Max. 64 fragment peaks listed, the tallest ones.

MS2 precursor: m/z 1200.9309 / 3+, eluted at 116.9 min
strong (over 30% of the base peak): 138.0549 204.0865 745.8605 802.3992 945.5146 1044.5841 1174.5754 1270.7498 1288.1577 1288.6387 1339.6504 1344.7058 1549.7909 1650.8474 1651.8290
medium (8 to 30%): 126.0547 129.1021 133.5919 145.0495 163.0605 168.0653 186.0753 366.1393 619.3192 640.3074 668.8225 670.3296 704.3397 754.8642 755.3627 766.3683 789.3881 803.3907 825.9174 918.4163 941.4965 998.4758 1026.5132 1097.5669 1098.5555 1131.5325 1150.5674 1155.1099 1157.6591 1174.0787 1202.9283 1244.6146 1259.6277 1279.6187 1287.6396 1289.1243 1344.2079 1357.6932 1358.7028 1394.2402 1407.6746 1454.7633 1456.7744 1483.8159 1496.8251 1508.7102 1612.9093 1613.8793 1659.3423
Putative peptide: (-17.03)-QPQGPKPGFMVEGATLETVTPIPYDVVNDLKGGY (prob. 90%)
PTMs: cyclisation to pyroglutamate on the N-terminus
Chemical formula: C164H250N38O51S
Calculated mass: 3599.7858 Da
Precursor error: -4.1 ppm
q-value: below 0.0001
Neutral mass: 3599.771 Da
Residues whose order the peaks leave open: Q1-K6, P7-V11, L16-V19, P21-I22, P23-V27, N28-Y34
Peak assignments: 619.32 b6, 640.31 b12^2+, 668.82 b13^2+, 670.33 y12^2+, 704.34 b14^2+, 745.86 b15-18^2+, 754.86 b15^2+, 755.36 b15^2+ 13C, 766.37 y7, 802.40 b16-18^2+, 825.92 y15^2+, 1026.51 b20^2+, 1097.57 y20^2+, 1150.57 b11, 1279.62 b12, 1339.65 y12, 1407.67 b14, 1508.71 b15, 1549.79 y14, 1650.85 y15

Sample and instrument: Metaproteomic survey of 17 fermented foods, each analysed in triplicate, to measure how much microbial protein contributes to the food proteome. This subset holds three tempeh runs. Experimental condition: material: tempeh; extract: SDS lysate, S-Trap tryptic peptides. Cleaved with trypsin. Setup: Orbitrap Exploris 480, HCD.